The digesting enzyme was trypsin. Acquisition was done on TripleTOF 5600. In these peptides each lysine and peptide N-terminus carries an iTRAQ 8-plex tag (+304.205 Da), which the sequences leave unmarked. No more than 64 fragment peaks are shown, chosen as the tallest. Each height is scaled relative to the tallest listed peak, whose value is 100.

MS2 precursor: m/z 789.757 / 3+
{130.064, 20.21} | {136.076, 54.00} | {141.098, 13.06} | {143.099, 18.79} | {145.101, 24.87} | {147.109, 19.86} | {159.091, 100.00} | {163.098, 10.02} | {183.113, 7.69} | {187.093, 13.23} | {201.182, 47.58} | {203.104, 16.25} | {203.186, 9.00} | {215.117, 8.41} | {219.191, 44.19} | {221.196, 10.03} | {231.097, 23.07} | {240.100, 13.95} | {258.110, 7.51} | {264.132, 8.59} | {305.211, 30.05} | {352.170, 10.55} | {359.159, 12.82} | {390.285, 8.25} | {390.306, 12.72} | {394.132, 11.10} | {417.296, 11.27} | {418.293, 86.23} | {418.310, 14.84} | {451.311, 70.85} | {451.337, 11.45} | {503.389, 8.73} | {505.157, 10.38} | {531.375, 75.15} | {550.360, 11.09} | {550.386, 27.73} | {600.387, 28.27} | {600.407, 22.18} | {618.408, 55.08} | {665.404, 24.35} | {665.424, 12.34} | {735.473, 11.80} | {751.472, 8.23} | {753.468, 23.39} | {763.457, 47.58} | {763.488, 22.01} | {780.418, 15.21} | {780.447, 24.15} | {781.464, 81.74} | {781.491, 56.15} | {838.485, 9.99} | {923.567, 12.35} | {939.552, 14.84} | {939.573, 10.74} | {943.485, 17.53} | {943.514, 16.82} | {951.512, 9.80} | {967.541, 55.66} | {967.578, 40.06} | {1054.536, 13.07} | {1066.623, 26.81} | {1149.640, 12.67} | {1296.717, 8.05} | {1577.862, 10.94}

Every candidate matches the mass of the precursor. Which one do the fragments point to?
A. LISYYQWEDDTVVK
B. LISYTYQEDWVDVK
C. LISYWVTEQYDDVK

C fits best.

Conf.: 0.99
Peaks accounted for:
| m/z | ion |
|---|---|
| 159.091 | Imm-W |
| 418.293 | b1 |
| 781.464 | b4 |
| 531.375 | b2 |
| 451.311 | y1 |
| 967.541 | b5 |
| 618.408 | b3 |
| 136.076 | Imm-Y |
| 763.457 | b4-H2O |
| 305.211 | tag ion |
| 550.386 | y2 |
| 1066.623 | b6 |
| 665.404 | y3 |
| 780.447 | y4 |
| 231.097 | TE internal |
| 600.407 | b3-H2O |
| 943.514 | y5 |
| 939.552 | a5 |
| 1054.536 | y6-NH3 |
| 390.306 | a1 |
| 1149.640 | b7-H2O |
| 503.389 | a2 |
| 1296.717 | b8 |